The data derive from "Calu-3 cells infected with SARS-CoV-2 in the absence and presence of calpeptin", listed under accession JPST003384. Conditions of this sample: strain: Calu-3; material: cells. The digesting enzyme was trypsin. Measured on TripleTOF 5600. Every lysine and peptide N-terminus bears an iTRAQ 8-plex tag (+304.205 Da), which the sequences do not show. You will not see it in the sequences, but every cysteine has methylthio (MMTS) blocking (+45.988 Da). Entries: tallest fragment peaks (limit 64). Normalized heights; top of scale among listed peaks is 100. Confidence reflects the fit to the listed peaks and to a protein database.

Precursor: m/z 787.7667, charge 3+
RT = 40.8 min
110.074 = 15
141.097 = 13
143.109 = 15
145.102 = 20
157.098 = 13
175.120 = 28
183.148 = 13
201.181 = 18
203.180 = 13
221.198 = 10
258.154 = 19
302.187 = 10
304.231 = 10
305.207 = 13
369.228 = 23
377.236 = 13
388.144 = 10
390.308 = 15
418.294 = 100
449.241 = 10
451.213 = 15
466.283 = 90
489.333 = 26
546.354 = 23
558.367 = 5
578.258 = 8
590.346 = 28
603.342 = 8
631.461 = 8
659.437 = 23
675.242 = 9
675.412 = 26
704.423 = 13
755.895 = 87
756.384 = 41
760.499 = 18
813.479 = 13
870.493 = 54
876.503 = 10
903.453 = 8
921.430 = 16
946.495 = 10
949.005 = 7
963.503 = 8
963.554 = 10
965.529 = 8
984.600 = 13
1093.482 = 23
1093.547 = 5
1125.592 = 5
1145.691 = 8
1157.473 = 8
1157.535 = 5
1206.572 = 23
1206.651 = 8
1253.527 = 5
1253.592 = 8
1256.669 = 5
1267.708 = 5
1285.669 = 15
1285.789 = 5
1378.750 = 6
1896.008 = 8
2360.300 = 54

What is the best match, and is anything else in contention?
LASQGDSISSQLGPIHPPPR
Estimated probability: 99%

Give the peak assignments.
imm H 110.07 | y1 175.12 | y3 369.23 | internal SQGD 388.14 | a1 390.31 | b1 418.29 | y4 466.28 | b2 489.33 | y5 603.34 | b4 704.42 | y7 813.48 | y8 870.49 | b7-NH3 946.50 | b7 963.50 | y12-H2O 1267.71 | b16 1896.01

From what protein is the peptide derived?
Far upstream element-binding protein 2 (KHSRP, Q92945), residues 123 to 142.

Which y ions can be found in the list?
y1, y3, y4, y5, y7 and y8.

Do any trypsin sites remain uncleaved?
It has none.

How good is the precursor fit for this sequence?
A theoretical m/z of 787.7658 puts the error at +1.2 ppm.